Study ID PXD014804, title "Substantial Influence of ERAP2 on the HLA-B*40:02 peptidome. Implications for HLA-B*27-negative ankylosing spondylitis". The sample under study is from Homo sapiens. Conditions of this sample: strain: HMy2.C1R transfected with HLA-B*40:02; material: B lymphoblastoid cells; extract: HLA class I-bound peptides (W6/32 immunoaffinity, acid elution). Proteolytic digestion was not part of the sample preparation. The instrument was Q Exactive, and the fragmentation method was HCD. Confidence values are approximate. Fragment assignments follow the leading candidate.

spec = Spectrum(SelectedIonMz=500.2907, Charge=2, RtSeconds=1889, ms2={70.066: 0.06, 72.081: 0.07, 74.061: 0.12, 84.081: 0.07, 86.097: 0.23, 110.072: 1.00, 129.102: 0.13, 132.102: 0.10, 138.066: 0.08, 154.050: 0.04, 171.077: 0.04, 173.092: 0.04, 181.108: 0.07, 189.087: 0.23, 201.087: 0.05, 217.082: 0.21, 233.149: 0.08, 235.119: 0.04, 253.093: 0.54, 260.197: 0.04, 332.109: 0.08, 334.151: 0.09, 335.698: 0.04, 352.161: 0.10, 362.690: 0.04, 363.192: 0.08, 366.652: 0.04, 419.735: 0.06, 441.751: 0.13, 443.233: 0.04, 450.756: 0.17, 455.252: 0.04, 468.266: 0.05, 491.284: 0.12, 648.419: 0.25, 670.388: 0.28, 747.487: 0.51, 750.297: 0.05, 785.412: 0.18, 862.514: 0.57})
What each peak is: y5 = 648.419 | y6 = 747.487 | y7 = 862.514 | b2 = 253.093 | b3 = 352.161 | b7++ = 441.751 | b3-H2O = 334.151 | precursor-H2O++ = 491.284 | Imm-V = 72.081 | Imm-K-NH3 = 84.081 | Imm-H = 110.072
Assignment: HDVFVRKV (99%)
Modifications: none
Chemical formula: C46H74N14O11
Source protein: Small ribosomal subunit protein eS1 (RPS3A, P61247)
Organism: Homo sapiens
Residues the ladder does not order: F4-K7